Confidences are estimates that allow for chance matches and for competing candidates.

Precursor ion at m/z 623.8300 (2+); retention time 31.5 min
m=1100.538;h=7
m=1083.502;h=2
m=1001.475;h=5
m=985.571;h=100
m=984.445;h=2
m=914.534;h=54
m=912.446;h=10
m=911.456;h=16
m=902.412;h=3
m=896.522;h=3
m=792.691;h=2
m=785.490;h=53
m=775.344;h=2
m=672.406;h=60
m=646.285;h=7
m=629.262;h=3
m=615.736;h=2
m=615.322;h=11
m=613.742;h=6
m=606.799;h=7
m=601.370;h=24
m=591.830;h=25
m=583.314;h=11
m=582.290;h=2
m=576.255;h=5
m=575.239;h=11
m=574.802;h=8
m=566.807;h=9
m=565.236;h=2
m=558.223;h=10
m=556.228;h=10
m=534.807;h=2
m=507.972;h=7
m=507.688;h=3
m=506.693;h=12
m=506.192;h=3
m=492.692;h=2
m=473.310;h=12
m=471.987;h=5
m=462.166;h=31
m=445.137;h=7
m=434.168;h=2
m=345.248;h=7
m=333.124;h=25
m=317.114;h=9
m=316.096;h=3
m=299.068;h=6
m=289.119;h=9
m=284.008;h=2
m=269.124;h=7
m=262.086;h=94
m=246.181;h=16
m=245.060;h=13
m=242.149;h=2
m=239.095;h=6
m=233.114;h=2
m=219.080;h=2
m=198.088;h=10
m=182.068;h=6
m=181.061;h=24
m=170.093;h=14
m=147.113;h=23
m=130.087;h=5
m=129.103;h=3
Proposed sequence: NM(+15.99)AELAQQVVK
Probability: 0.99
Molecular formula: C52H91N15O18S | Taxon: Homo sapiens
Annotation: 985.571 y9, 262.086 b2, 672.406 y6, 914.534 y8, 785.490 y7, 462.166 b4, 591.830 parent-CH4SO 2+, 333.124 b3, 601.370 y5, 147.113 y1, 246.181 y2, 245.060 b2-NH3, 473.310 y4, 198.088 b2-CH4SO, 558.223 b5-NH3, 566.807 y10 2+, 269.124 b3-CH4SO, 646.285 b6, 345.248 y3, 445.137 b4-NH3, 1100.538 b10, 1001.475 b9, 130.087 y1-NH3, 902.412 b8, 129.103 y1-H2O, 629.262 b6-NH3, 316.096 b3-NH3, 896.522 y8-H2O, 434.168 a4, 984.445 b9-NH3, 534.807 y10-CH4SO 2+, 219.080 internal M(+15.99)A, 582.290 b6-CH4SO

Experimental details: Sample species: Homo sapiens. Peptides were fragmented with HCD.